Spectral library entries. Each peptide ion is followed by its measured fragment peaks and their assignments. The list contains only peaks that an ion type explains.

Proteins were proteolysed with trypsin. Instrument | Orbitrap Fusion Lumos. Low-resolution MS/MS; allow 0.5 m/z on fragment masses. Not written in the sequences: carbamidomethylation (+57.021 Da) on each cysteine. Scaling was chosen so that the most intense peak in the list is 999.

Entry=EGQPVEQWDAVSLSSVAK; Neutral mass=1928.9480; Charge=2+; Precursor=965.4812
169.08(228) [b2-H2O] 297.17(160) [b3-H2O] 404.36(141) [y4] 491.33(230) [y5] 604.38(221) [y6] 612.37(155) [a6] 640.31(222) [b6] 691.38(754) [y7] 751.39(240) [b7-NH3] 790.54(350) [y8]
799.71(327) [y15-H2O^2] 808.66(624) [y15^2] 844.57(204) [y9-NH3] 861.56(571) [y9] 937.58(171) [b8-NH3] 954.58(164) [b8] 976.59(769) [y10] 1162.67(999) [y11] 1273.73(296) [y12-NH3] 1290.73(700) [y12]
1419.83(919) [y13] 1518.89(261) [y14] 1615.92(951) [y15]
Estimated confidence: secure, 99%

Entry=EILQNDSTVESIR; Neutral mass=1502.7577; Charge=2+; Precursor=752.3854
175.12(44) [y1] 215.12(161) [a2] 225.09(46) [b2-H2O] 243.16(146) [b2] 338.33(63) [b3-H2O] 356.24(67) [b3] 358.27(35) [y3-NH3] 375.27(88) [y3] 504.35(145) [y4] 565.99(155) [y10-H2O^2]
574.84(42) [y10^2] 603.42(101) [y5] 631.49(44) [y11^2] 695.38(38) [b6-H2O] 704.46(130) [y6] 791.46(324) [y7] 906.48(322) [y8] 1003.55(95) [y9-NH3] 1020.56(999) [y9] 1130.58(63) [y10-H2O]
1131.59(289) [y10-NH3] 1148.60(558) [y10] 1243.68(55) [y11-H2O] 1261.69(314) [y11]
Estimated confidence: secure, 99%

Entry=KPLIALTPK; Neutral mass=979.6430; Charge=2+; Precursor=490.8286
226.28(88) [b2] 244.24(341) [y2] 345.32(107) [y3] 426.88(475) [y8^2] 452.42(116) [b4] 458.22(75) [y4] 482.17(868) [p-H2O^2] 529.32(171) [y5] 636.47(86) [b6] 642.48(275) [y6]
709.54(62) [a7] 719.54(126) [b7-H2O] 737.61(372) [b7] 755.59(373) [y7] 834.61(165) [b8] 852.60(999) [y8]
Estimated confidence: secure, 99%